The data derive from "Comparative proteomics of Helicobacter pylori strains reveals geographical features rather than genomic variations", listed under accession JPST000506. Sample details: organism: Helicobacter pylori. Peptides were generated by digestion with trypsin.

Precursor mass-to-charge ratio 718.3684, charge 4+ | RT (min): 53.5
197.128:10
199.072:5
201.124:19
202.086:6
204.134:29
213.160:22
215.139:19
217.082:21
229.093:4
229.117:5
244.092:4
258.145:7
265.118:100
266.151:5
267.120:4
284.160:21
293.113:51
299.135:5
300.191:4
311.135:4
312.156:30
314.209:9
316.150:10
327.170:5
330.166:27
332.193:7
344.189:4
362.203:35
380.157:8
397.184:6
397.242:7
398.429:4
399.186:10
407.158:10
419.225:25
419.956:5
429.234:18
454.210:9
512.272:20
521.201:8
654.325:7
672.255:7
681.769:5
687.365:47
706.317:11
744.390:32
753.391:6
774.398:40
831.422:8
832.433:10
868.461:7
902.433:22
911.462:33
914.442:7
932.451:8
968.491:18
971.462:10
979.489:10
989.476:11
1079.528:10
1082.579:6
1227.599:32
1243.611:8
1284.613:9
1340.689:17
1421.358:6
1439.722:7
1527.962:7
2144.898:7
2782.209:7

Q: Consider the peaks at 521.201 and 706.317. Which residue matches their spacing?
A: Taking the difference yields 185.116, in agreement with lysine (K) with carbamidomethylation, residue mass 185.116.

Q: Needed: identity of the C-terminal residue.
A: Lysine [K].

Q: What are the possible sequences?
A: YENNK(cam)PVSIDTIVISTQHSPEVSQK
P(correct): 90%
Next best: nothing close

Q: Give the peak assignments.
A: int PV at 197.13 | int DT-H2O at 199.07 | int SI at 201.12 | int IV at 213.16 | int TI at 215.14 | int DT at 217.08 | int NN at 229.09 | int ID at 229.12 | int EN at 244.09 | y(2)-NH3 at 258.15 | a(2) at 265.12 | int PVS-H2O at 266.15 | int PVS at 284.16 | b(2) at 293.11 | int VSI at 300.19 | int IDT-H2O at 312.16 | int TIV at 314.21 | int SID at 316.15 | int IDT at 330.17 | y(6)++ at 344.19 | y(3) at 362.20 | b(3) at 407.16 | int DTIV at 429.23 | int PVSID at 512.27 | b(4) at 521.20 | y(6) at 687.37 | b(5) at 706.32 | y(7) at 774.40 | b(7) at 902.43 | y(8) at 911.46 | b(8)-H2O at 971.46 | b(8) at 989.48 | y(11) at 1227.60 | y(12) at 1340.69 | y(13) at 1439.72

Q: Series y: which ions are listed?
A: y3, y6, y7, y8, y11, y12 and y13.

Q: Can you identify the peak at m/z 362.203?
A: m/z 362.203 is y(3): the last 3 residues (SQK), charge 1+.